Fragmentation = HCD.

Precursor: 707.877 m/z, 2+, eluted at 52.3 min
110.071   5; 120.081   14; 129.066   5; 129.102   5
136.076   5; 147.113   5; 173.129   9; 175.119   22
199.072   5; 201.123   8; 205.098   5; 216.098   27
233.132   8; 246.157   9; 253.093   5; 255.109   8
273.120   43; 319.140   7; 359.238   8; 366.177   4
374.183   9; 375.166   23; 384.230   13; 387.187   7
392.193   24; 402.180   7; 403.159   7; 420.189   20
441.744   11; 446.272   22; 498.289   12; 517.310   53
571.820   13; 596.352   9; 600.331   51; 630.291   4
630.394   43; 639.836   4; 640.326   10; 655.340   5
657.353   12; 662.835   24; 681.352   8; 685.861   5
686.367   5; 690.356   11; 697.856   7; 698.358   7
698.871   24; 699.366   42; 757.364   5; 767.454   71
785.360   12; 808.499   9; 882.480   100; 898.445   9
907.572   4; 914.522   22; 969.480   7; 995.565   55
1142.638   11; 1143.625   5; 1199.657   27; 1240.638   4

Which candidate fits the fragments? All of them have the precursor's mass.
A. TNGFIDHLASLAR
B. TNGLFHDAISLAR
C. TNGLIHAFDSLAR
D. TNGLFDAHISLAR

Option: A; peptide: TNGFIDHLASLAR. Looking at matched b and y ions, we get 24 for A, 17 for B, 13 for C and 17 for D.

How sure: 99%
Fragment assignments: 110.071 (imm(H)), 120.081 (imm(F)), 173.129 (internal SL-CO), 175.119 (y1), 199.072 (b2-NH3), 201.123 (internal SL), 205.098 (internal GF), 216.098 (b2), 246.157 (y2), 253.093 (internal DH), 255.109 (b3-H2O), 273.120 (b3), 319.140 (internal NGF), 359.238 (y3), 366.177 (internal IDH), 384.230 (y7^2), 392.193 (a4), 402.180 (b4-H2O), 403.159 (b4-NH3), 420.189 (b4), 441.744 (y8^2), 446.272 (y4), 498.289 (y9^2), 517.310 (y5), 571.820 (y10^2), 600.331 (y11^2), 630.291 (b6-H2O), 630.394 (y6), 657.353 (y12^2), 698.871 (precursor-H2O^2), 699.366 (precursor-NH3^2), 757.364 (a7), 767.454 (y7), 785.360 (b7), 882.480 (y8), 898.445 (b8), 969.480 (b9), 995.565 (y9), 1142.638 (y10), 1199.657 (y11), 1240.638 (b12)